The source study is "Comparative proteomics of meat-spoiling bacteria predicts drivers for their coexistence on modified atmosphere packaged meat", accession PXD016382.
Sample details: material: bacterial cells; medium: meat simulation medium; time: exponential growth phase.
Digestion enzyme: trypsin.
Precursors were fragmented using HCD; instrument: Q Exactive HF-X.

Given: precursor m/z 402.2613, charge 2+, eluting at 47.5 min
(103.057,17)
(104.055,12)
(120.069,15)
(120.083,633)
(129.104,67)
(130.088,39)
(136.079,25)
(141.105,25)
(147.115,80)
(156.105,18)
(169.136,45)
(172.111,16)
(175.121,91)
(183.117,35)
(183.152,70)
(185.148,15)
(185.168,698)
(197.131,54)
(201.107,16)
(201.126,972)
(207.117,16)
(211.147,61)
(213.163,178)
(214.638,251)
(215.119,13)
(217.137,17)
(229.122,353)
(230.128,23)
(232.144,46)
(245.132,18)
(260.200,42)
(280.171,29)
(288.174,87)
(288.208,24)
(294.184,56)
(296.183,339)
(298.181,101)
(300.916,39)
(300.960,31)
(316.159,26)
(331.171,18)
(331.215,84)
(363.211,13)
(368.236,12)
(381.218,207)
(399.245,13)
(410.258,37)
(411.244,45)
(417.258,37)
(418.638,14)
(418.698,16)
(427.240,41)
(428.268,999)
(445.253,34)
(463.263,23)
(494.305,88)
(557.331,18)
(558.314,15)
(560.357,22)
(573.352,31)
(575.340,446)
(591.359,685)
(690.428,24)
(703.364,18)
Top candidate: IVPLSFK
Certainty: very strong
Close rivals: none
Modifications: none; Elemental formula: C40H66N8O9; Calculated monoisotopic mass: 802.4953 Da; Mass error: +15.9 ppm; Share of listed intensity explained: 43%; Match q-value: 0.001; From protein: Penicillin-binding transpeptidase domain-containing protein (CNY62_03105, A0A1D2LX13); Protein positions: 240-246; Stretches of unproven order: none
Ion assignments: 120.08 imm. F; 129.10 y1-H2O; 130.09 y1-NH3; 147.12 y1; 185.17 a2; 213.16 b2; 280.17 int(PLS-H2O); 294.18 y2; 296.18 y5++; 298.18 int(PLS); 363.21 y3-H2O; 381.22 y3; 445.25 int(PLSF); 494.31 y4; 573.35 y5-H2O; 591.36 y5; 690.43 y6